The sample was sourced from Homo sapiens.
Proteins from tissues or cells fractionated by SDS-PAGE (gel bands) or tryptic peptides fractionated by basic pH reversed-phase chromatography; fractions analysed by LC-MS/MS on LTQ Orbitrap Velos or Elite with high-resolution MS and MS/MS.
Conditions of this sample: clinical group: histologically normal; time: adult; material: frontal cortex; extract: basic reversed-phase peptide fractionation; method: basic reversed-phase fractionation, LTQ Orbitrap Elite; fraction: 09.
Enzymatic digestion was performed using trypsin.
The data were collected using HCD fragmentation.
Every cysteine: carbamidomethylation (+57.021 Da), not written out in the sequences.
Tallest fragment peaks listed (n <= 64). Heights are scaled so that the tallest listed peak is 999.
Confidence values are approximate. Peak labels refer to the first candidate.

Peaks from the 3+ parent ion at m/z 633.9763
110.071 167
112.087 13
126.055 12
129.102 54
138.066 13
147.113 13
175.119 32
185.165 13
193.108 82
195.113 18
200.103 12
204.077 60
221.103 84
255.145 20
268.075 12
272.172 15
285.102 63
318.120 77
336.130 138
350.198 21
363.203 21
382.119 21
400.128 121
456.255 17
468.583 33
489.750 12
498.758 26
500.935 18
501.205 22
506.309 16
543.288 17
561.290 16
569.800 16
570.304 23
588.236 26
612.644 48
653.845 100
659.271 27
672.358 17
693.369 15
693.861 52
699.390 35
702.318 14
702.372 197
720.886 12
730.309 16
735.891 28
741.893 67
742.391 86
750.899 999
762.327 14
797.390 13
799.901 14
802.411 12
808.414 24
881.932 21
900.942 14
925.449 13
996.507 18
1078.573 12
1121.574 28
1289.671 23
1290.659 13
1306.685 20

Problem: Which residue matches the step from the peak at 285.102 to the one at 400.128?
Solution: The peaks are 115.026 apart, matching aspartate (D) with residue mass 115.027.

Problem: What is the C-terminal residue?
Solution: R (arginine).

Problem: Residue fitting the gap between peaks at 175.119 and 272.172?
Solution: Subtraction gives 97.053, which matches the residue mass of proline (P) (97.053).

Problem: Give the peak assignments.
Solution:
175.12  y1
272.17  y2
456.26  y4
543.29  y5
699.39  y6
350.20  y6^2
569.80  y10^2
1306.69  y12
653.85  y12^2
702.37  y13^2
750.90  y14^2
500.94  y14^3
808.41  y15^2
881.93  y16^2
285.10  b2
400.13  b3
762.33  b7
255.15  y2-NH3
797.39  y7-NH3
925.45  y8-NH3
1121.57  y10-NH3
561.29  y10-NH3^2
693.37  y13-H2O^2
693.86  y13-NH3^2
741.89  y14-H2O^2
742.39  y14-NH3^2
799.90  y15-NH3^2
221.10  b2-CH4SO
336.13  b3-CH4SO
382.12  b3-H2O
612.64  prec-CH4SO^3
195.11  int. PP
363.20  int. PPPA
110.07  imm H
112.09  imm R-NH3
570.30  y10^2+i

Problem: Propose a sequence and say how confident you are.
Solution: HM(+15.99)DPPPAPVQDRSPSPR (99%)